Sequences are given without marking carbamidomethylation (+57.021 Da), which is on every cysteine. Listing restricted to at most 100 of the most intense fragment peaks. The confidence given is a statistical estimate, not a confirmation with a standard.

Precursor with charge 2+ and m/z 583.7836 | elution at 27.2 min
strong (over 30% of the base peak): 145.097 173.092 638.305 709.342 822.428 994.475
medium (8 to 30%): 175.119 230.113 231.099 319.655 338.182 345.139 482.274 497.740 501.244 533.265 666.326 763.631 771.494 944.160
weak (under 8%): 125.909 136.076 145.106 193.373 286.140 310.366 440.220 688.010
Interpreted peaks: 136.076 (imm Y) | 145.097 (a2) | 173.092 (b2) | 175.119 (y1) | 230.113 (b3) | 286.140 (internal-GDI) | 338.182 (y2) | 345.139 (b4) | 497.740 (y8²⁺) | 501.244 (y3) | 533.265 (y9²⁺) | 638.305 (y4) | 666.326 (b7) | 709.342 (y5) | 822.428 (y6) | 994.475 (y8)
Peptide candidates: {"TAGDIAHYYR": "secure, 99%"}
Calculated mass: 1165.5516 Da
Precursor mass error: +0.9 ppm
Explained intensity: 86%
Cleavages seen: 9 of 9
Protein: Oxidative stress-induced growth inhibitor 1 (OSGIN1, Q9UJX0)
Residues the ladder does not order: none

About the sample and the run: The sample was prepared from Homo sapiens. Fragmented by HCD.